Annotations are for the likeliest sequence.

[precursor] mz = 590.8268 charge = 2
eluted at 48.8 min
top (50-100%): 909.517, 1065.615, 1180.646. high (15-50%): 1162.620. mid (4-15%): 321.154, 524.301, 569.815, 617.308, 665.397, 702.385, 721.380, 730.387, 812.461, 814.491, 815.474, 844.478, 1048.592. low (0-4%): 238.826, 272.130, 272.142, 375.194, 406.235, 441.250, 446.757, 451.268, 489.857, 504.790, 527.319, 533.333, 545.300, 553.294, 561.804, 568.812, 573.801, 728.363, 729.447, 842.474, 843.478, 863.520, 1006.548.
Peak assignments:
y3 +LYR	451.27
y5 +TI	665.40
y6 +F	812.46
y7 +P	909.52
y8 +R	1065.62
b5	617.31
b6 +I	730.39
b7 +L	843.48
b8 +Y	1006.55
y2-NH3	321.15
y7-NH3 2+	446.76
y8-NH3	1048.59
y8-H2O 2+	524.30
a7	815.47
parent	1180.65
Match: DRPFTILYR
Reliability: secure, 99%
Not ruled out: none close
Modified residues: none | Molecular formula: C55H85N15O14 | Theoretical neutral mass: 1179.6400 Da | Share of listed intensity explained: 74% | Stretches of unproven order: none

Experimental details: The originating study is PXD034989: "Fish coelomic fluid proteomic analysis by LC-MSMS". For digestion, trypsin was used. Note that the instrument was timsTOF Pro.